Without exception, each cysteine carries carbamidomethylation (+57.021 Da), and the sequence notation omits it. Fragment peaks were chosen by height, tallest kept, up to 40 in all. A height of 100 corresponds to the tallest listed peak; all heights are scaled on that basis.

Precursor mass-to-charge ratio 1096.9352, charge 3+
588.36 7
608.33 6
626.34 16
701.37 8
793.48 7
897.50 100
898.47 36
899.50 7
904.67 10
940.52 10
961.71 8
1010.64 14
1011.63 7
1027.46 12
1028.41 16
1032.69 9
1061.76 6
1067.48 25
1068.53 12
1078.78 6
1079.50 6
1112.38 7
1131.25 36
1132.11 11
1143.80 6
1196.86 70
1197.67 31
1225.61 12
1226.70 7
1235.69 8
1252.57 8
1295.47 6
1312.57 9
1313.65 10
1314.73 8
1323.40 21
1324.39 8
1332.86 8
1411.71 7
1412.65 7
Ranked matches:
- IVTGVGVPQITAVSDAVEALE[+14.0157]GTGIPVIADGGIR, probability 20%
- IVTGVGVPQITAVSDAVE[+14.0157]ALEGTGIPVIADGGIR, probability 15%
- anything else, probability 65%
Measured neutral mass: 3287.784 Da
Annotation, assuming the first:
588.36 7 y(6)
608.33 6 b(7)-18
626.34 16 b(7)
701.37 8 y(7)
793.48 7 none
897.50 100 y(9)
898.47 36 y(9) 13C
899.50 7 none
904.67 10 b(19)^2+
940.52 10 none
961.71 8 none
1010.64 14 y(10)
1011.63 7 y(10) 13C
1027.46 12 y(21)^2+
1028.41 16 none
1032.69 9 b(21)^2+
1061.76 6 none
1067.48 25 y(11)
1068.53 12 y(11) 13C
1078.78 6 none
1079.50 6 none
1112.38 7 none
1131.25 36 b(24)-18^2+
1132.11 11 none
1143.80 6 none
1196.86 70 b(25)^2+
1197.67 31 none
1225.61 12 y(13)
1226.70 7 y(13) 13C
1235.69 8 b(13)
1252.57 8 none
1295.47 6 none
1312.57 9 none
1313.65 10 none
1314.73 8 none
1323.40 21 y(27)-18^2+
1324.39 8 none
1332.86 8 none
1411.71 7 none
1412.65 7 none

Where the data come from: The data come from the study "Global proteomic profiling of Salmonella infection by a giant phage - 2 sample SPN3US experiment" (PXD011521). The proteins were cleaved with trypsin. Instrument = LTQ Orbitrap Velos. Fragment masses are of low resolution, good to about 0.5 m/z.